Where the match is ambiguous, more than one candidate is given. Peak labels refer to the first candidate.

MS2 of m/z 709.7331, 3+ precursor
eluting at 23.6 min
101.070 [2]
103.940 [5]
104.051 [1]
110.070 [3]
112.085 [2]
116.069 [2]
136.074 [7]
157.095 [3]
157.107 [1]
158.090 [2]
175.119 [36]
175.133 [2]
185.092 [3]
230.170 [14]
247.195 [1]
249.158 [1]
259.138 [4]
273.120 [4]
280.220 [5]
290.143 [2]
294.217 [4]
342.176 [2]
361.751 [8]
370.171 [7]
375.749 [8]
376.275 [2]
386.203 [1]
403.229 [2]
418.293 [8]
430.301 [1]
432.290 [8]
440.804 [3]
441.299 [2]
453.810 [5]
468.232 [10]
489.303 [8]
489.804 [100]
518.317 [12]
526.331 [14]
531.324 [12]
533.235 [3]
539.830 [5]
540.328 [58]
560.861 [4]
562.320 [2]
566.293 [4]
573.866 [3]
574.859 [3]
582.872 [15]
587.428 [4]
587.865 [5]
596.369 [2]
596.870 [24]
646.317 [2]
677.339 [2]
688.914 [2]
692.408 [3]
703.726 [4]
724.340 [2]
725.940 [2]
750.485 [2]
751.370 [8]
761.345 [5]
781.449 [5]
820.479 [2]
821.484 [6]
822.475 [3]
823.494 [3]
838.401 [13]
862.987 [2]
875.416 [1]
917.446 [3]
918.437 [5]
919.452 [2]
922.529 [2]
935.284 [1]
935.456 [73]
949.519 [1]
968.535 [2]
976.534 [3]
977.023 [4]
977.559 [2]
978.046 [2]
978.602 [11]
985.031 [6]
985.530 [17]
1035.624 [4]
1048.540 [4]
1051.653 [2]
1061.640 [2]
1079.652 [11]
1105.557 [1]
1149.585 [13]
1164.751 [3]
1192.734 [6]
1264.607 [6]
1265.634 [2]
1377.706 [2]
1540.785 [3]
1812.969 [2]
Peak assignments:
- y1 +R, 175.119
- y2 +D, 290.143
- y3 +L, 403.229
- y4 +Y, 566.293
- y6 +GQ, 751.370
- y7 +S, 838.401
- y8 +P, 935.456
- y8^2, 468.232
- y9 +I, 1048.540
- y10 +T, 1149.585
- y11 +D, 1264.607
- y12 +L, 1377.706
- b1 +[TMT6plex]-K[TMT6plex], 587.428
- b1^2, 294.217
- b2 +Y, 750.485
- b2^2, 375.749
- b3^2 +L, 432.290
- b4 +D, 978.602
- b4^2, 489.804
- b5 +T, 1079.652
- b5^2, 540.328
- b6 +I, 1192.734
- b6^2, 596.870
- b8^2 +PS, 688.914
- b10^2 +GQ, 781.449
- b11^2 +Y, 862.987
- y1-H2O, 157.107
- y1-NH3, 158.090
- y2-NH3, 273.120
- y3-NH3, 386.203
- y8-H2O, 917.446
- y8-NH3, 918.437
- b5-H2O, 1061.640
- b5-H2O^2, 531.324
- b6-H2O^2, 587.865
- b13-NH3^2, 968.535
- a5, 1051.653
- parent-H2O^3, 703.726
- int(PS-CO), 157.095
- int(PS), 185.092
- int(PSGQ), 370.171
- int(PSGQY), 533.235
- int(PSGQYL), 646.317
- imm. Q, 101.070
- imm. R-NH3, 112.085
- imm. Y, 136.074
- whole tag, 230.170
Assignment: [TMT6plex]-K[TMT6plex]YLDTIPSGQYLDR
ID confidence: very high, 99%
PTMs: a TMT 6/10/11-plex tag on the N-terminus and a TMT 6/10/11-plex tag on K1
Calculated mass: 2126.1777 Da
Precursor mass error: -0.1 ppm
Explained intensity: 71%
Cleavages seen: 12 of 13
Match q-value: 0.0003
Organism: Gallus gallus
Order not fixed by the main ion series: G9-Q10

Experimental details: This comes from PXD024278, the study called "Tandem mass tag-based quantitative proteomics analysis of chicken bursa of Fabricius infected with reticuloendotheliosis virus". Organism of origin: Gallus gallus. The sample: strain: specific-pathogen-free chicken; material: bursa of Fabricius; fraction: 8. Digest: trypsin. The fragmentation method was HCD, and the measurements were made on Q Exactive Plus.